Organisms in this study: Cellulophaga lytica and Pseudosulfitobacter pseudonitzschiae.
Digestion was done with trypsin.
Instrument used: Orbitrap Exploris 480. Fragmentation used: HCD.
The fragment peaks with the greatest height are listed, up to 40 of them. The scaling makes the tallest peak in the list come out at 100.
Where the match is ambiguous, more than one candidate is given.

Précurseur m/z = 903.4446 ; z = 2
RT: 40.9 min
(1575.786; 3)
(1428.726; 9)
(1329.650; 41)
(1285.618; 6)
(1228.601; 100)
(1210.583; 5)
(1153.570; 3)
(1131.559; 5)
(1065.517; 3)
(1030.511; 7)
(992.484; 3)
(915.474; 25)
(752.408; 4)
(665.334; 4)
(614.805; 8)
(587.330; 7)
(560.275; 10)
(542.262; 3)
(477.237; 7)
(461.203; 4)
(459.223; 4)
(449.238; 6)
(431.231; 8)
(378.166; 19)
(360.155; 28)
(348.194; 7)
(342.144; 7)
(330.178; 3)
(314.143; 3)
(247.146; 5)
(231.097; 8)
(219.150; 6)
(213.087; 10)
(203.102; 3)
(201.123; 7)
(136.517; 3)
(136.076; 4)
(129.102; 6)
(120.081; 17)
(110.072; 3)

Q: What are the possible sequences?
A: ETFVTPTDYRYPFLG (very high, 99%)

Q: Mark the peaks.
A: 120.081 imm. F; 136.076 imm. Y; 201.123 int(VT); 203.102 a2; 213.087 b2-H2O; 219.150 int(FV-CO); 231.097 b2; 247.146 int(FV); 348.194 int(TFV); 360.155 b3-H2O; 378.166 b3; 449.238 a4; 459.223 b4-H2O; 477.237 b4; 560.275 b5-H2O; 614.805 y10++; 665.334 y11++; 752.408 y6; 915.474 y7; 1030.511 y8; 1131.559 y9; 1210.583 b10; 1228.601 y10; 1329.650 y11; 1428.726 y12; 1575.786 y13